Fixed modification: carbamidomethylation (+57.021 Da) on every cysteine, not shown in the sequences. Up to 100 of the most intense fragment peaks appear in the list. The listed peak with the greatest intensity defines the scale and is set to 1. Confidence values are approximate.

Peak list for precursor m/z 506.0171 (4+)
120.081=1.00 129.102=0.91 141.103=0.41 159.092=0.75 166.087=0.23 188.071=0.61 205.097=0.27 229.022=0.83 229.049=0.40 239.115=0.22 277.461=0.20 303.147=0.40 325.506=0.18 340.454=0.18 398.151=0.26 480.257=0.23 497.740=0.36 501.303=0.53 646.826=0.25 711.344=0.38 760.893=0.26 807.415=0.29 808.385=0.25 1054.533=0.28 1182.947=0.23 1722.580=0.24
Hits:
* KTTGIVETHFTFKDLHF (confidence 0.90)
Formula: C95H141N23O26
Share of listed intensity explained: 33%
Cleavages seen: 6 of 16
Annotated peaks:
- 120.081: immonium F
- 166.087: y1
- 303.147: y2
- 501.303: b5
- 646.826: y10²⁺
- 711.344: y11²⁺
- 760.893: y12²⁺
- 1054.533: y8

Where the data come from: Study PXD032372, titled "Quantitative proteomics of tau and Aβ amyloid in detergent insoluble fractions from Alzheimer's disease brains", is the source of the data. Taxon: Homo sapiens. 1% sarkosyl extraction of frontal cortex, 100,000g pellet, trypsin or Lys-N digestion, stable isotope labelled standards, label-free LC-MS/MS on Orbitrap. Experimental condition: material: frontal cortex; clinical group: Alzheimer's disease. Protease used: Lys-N. The instrument was Orbitrap Eclipse, and the fragmentation method was HCD.